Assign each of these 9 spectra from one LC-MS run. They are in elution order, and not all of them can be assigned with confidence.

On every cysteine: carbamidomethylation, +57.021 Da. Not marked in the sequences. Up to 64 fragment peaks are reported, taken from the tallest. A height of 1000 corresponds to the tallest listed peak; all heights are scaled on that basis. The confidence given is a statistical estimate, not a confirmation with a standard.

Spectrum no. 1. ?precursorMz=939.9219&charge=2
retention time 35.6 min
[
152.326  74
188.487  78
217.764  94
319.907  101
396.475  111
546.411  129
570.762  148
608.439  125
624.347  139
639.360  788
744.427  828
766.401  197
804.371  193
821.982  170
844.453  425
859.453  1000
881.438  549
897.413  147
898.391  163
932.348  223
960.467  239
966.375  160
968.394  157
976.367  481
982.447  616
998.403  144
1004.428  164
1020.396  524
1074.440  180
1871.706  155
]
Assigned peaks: no assignments
Top hit: unknown
Precursor neutral mass: 1877.829 Da

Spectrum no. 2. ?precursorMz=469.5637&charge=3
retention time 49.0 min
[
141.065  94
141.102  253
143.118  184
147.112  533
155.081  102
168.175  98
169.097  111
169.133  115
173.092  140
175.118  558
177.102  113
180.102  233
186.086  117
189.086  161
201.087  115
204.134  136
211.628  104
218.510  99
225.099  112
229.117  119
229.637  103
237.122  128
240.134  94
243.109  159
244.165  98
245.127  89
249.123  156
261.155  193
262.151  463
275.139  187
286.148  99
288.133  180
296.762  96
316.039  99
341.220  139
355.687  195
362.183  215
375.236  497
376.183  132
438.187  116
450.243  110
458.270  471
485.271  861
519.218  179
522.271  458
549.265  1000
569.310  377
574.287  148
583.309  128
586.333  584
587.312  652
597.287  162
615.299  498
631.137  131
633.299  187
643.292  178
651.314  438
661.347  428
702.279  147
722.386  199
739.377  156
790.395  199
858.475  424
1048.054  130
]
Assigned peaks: 175.118 = y1, 243.109 = b4(2+), 245.127 = y2-17, 262.151 = y2, 375.236 = y3, 458.270 = y4-64, 522.271 = y4, 587.312 = y5-64, 633.299 = y5-18, 643.292 = b6, 651.314 = y5
Top hit: LM[Oxidation]SHGTIEM[Oxidation]ISR (95%)
Molecular formula: C57H99N17O20S2; Precursor neutral mass: 1405.669 Da; Order taken from the database: L1-H4, G5-T6

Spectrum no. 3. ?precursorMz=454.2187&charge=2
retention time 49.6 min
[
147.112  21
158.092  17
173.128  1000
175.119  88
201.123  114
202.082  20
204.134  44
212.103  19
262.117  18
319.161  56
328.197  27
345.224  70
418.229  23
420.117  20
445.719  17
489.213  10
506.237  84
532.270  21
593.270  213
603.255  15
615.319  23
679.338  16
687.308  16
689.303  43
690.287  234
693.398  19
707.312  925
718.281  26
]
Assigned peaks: 158.092 = y1-17, 175.119 = y1, 202.082 = b2, 489.213 = y4-17, 506.237 = y4, 593.270 = y5
Top hit: SNLSMEAR (80%)
Precursor neutral mass: 906.423 Da

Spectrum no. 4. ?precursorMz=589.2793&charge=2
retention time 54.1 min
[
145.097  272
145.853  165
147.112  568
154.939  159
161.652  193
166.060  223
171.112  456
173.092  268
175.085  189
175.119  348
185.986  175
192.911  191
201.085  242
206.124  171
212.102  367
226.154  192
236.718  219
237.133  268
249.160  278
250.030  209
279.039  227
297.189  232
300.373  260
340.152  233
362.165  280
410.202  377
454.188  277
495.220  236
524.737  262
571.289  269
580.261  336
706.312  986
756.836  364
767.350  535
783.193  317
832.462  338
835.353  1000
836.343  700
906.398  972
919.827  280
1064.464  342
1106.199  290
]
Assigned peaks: no assignments
Top hit: unknown
Precursor neutral mass: 1176.544 Da

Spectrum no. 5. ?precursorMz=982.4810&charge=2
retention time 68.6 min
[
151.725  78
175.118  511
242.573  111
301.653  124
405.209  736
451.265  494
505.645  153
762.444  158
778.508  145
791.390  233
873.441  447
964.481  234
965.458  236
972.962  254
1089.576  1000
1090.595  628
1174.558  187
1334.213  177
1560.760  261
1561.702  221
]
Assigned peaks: no assignments
Top hit: no reliable match
Precursor neutral mass: 1962.947 Da

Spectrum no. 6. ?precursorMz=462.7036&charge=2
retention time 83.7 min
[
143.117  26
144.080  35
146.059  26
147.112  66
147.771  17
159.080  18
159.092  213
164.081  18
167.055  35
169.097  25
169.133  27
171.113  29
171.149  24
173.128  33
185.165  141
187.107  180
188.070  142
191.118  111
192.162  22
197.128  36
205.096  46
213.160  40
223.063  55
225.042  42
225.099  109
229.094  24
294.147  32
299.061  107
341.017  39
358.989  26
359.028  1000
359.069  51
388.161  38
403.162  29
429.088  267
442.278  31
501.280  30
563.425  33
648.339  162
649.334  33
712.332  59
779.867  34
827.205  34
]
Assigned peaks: no assignments
Top hit: no reliable match
Precursor neutral mass: 923.393 Da

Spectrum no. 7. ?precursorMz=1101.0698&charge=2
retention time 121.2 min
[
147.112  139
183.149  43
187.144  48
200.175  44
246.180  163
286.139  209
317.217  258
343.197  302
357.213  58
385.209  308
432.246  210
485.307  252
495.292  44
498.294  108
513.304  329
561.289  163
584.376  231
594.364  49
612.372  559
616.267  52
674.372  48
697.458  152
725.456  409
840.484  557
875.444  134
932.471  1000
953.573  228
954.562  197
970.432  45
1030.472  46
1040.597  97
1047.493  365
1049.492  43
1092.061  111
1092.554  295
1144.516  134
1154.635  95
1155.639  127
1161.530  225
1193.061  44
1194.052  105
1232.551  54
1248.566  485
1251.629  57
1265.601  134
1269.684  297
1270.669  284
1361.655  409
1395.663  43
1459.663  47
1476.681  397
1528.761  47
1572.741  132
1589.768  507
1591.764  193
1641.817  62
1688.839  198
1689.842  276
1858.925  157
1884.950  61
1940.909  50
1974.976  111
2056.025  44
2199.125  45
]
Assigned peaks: no assignments
Top hit: unidentified
Precursor neutral mass: 2200.125 Da

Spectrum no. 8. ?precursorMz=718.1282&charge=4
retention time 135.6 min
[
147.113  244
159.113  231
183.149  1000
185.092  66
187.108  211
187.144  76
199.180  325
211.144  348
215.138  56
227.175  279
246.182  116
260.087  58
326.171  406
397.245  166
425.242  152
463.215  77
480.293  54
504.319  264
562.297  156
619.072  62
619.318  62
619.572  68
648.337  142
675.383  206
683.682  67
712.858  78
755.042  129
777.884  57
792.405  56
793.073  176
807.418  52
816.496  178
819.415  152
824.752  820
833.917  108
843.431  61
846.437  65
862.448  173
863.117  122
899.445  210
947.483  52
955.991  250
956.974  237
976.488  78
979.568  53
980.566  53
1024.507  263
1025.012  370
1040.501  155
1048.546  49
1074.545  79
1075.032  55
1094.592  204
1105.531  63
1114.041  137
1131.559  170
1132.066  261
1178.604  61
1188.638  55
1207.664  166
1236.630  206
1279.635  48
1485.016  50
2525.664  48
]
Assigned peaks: no assignments
Top hit: unassigned
Precursor neutral mass: 2868.484 Da

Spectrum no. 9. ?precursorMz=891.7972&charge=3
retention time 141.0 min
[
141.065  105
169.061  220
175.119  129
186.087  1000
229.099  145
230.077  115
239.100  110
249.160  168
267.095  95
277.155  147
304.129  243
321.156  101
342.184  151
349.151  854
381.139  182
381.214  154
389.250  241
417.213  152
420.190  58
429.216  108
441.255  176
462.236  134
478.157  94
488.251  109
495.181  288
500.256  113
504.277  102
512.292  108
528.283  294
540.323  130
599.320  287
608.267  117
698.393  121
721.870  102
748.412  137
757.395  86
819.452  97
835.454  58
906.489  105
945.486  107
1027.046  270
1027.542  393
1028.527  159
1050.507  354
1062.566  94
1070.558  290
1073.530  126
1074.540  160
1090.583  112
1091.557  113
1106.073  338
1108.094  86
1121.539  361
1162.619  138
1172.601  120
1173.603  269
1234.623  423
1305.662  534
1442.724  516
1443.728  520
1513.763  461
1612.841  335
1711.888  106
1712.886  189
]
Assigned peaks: no assignments
Top hit: no confident match
Precursor neutral mass: 2672.370 Da

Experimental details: Sample conditions: organism: Bdellovibrio bacteriovorus; material: cells; extract: whole cell extract; method: Q Exactive, HCD, 120 min gradient. The proteins were cleaved with trypsin. Fragmentation was done with HCD.